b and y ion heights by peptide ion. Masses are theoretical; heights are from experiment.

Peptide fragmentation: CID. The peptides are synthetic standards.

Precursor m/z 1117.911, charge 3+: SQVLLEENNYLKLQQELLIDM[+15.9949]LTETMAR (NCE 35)
    354.67;1 y6 2+
    377.20;5 y3
    411.21;1 y7 2+
    428.25;4 b4
    478.24;53 y4
    541.33;7 b5
    542.24;8 y9 2+
    607.29;26 y5
    655.33;3 y11 2+
    670.38;4 b6
    708.33;36 y6
    711.87;4 y12 2+
    716.38;5 b12 2+
    772.92;5 b13 2+
    776.39;20 y13 2+
    799.42;7 b7
    821.42;15 y7
    836.95;8 b14 2+
    840.42;7 y14 2+
    900.98;9 b15 2+
    904.45;8 y15 2+
    913.46;7 b8
    960.99;12 y16 2+
    965.50;32 b16 2+
    968.45;23 y8
    1022.04;54 b17 2+
    1025.04;20 y17 2+
    1027.51;9 b9
    1078.58;59 b18 2+
    1081.58;12 y18 2+
    1083.48;100 y9
    1135.13;11 b19 2+
    1163.11;11 y19 2+
    1190.57;8 b10
    1192.64;12 b20 2+
    1196.56;58 y10
    1266.16;20 b21 2+
    1277.16;9 y21 2+
    1303.65;16 b11
    1309.65;32 y11
    1322.70;23 b22 2+
    1341.68;11 y22 2+
    1373.22;12 b23 2+
    1406.20;15 y23 2+
    1422.73;14 y12
    1431.75;11 b12
    1437.74;80 b24 2+
    1462.74;11 y24 2+
    1544.83;22 b13
    1551.78;4 y13
    1553.79;12 b26 2+
    1568.82;3 y26 2+
    1589.31;3 b27 2+
    1672.89;11 b14
    1679.83;4 y14
    1800.95;3 b15
    1807.89;1 y15
    1929.99;3 b16

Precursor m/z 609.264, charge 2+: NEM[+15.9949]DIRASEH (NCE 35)
    244.09;16 b2
    285.12;14 y2
    356.69;14 y6 2+
    372.15;9 y3
    391.13;12 b3
    443.19;35 y4
    467.21;2 b8 2+
    487.72;67 y8 2+
    506.16;49 b4
    531.73;9 b9 2+
    552.24;26 y9 2+
    599.29;65 y5
    619.24;5 b5
    712.37;58 y6
    775.34;21 b6
    827.40;30 y7
    846.38;21 b7
    933.41;26 b8
    974.44;19 y8
    1062.45;100 b9

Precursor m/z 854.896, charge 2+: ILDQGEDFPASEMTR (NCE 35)
    276.17;2 y2
    342.20;2 b3
    407.21;7 y3
    470.26;4 b4
    527.28;2 b5
    536.25;7 y4
    620.27;1 y11 2+
    623.28;13 y5
    656.33;6 b6
    684.30;10 y12 2+
    694.32;5 y6
    741.81;23 y13 2+
    771.35;16 b7
    791.37;100 y7
    798.35;7 y14 2+
    918.42;29 b8
    938.44;26 y8
    1015.47;1 b9
    1053.47;24 y9
    1086.51;6 b10
    1173.54;3 b11
    1182.51;9 y10
    1239.53;26 y11
    1302.58;4 b12
    1367.59;4 y12
    1433.63;4 b13
    1482.62;8 y13
    1534.67;3 b14

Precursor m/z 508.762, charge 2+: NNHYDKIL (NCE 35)
    229.09;8 b2
    245.19;10 y2
    366.15;6 b3
    373.28;4 y3
    386.67;10 b6 2+
    394.72;30 y6 2+
    443.21;100 b7 2+
    488.31;8 y4
    529.22;5 b4
    644.24;12 b5
    651.37;13 y5
    772.34;34 b6
    788.43;16 y6
    885.42;9 b7

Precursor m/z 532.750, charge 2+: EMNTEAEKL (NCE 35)
    260.20;29 y2
    261.09;8 b2
    375.13;2 b3
    389.24;13 y3
    460.28;39 y4
    467.20;100 b8 2+
    468.23;31 y8 2+
    476.18;9 b4
    589.32;18 y5
    605.22;3 b5
    676.26;4 b6
    690.37;12 y6
    804.41;33 y7
    805.30;14 b7
    933.40;10 b8

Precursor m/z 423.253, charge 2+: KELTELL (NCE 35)
    132.10;17 y1
    245.19;15 y2
    357.71;13 b6 2+
    371.23;9 b3
    374.23;4 y3
    472.28;5 b4
    475.28;7 y4
    588.36;2 y5
    601.32;26 b5
    714.40;100 b6

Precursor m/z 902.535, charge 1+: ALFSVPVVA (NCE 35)
    385.24;49 y4
    419.23;4 b4
    484.31;4 y5
    518.30;23 b5
    615.35;3 b6
    714.42;24 b7
    718.41;4 y7
    813.49;100 b8
    831.50;4 y8